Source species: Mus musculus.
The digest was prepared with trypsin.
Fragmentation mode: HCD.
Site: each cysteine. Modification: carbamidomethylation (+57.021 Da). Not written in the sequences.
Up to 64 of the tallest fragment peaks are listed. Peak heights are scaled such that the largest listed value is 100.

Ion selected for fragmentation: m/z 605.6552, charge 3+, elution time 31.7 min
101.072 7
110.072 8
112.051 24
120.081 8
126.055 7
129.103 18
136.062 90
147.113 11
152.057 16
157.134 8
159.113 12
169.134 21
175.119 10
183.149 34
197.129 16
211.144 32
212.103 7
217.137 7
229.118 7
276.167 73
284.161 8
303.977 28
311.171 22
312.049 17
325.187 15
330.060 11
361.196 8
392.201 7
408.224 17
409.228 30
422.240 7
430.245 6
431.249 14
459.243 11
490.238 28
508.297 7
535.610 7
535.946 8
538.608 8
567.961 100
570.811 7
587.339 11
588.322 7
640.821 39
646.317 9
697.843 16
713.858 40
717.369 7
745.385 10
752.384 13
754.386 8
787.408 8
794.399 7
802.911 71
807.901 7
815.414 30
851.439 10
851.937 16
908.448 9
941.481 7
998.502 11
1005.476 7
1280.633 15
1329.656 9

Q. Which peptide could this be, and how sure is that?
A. IPPLNPGQGPGPNKGDTR
Match probability: 0.99
Other possibilities: none in contention

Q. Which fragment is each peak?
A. y1 175.12, y2 276.17, y7 787.41, y9 941.48, y10 998.50, y13 1280.63, y13++ 640.82, y14++ 697.84, y15++ 754.39, y16++ 802.91, y16+++ 535.61, y17++ 851.44, y17+++ 567.96, b2 211.14, y15-H2O++ 745.39, y16-NH3++ 794.40, a2 183.15, GPG internal 212.10, PLN internal 325.19, PPLN internal 422.24, immonium Q 101.07, y16+++ isotope 535.95, y17++ isotope 851.94